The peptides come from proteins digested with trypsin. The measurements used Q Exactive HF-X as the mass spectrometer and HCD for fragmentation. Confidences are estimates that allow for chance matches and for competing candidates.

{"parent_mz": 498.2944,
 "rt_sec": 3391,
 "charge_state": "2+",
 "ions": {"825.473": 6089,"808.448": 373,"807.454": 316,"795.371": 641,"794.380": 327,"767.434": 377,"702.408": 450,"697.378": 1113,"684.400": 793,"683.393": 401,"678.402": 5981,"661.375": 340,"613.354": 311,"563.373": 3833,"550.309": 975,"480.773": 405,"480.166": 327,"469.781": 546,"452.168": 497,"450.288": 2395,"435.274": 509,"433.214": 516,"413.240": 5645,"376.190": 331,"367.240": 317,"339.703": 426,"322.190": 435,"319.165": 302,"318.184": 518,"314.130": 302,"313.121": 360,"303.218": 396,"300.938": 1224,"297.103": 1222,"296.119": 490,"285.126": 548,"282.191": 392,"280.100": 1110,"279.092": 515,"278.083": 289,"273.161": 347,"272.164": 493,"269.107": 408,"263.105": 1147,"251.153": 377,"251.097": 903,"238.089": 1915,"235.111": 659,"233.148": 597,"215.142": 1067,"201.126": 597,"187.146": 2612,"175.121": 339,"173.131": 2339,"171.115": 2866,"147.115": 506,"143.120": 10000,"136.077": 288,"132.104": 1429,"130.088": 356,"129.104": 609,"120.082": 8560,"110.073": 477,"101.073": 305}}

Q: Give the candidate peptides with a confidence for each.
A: GLFDIFRK (0.99)

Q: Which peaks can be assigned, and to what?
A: {"143.12": "a2", "120.08": "imm F", "825.47": "y6", "678.40": "y5", "413.24": "y6^2", "563.37": "y4", "171.12": "b2", "450.29": "y3", "263.11": "internal FD", "235.11": "internal FD-CO", "129.10": "y1-H2O", "469.78": "y7^2", "318.18": "b3", "433.21": "b4", "147.12": "y1", "339.70": "y5^2", "303.22": "y2", "282.19": "y4^2", "808.45": "y6-NH3", "130.09": "y1-NH3", "661.38": "y5-NH3", "376.19": "internal LFD", "807.45": "y6-H2O"}

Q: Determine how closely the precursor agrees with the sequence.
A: Referenced to the computed m/z of 498.2873, the error is +14.3 ppm.

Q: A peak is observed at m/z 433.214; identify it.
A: At m/z 433.214 the ion is b4, which denotes the first 4 residues (GLFD), charge 1+.

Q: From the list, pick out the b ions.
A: b2, b3 and b4.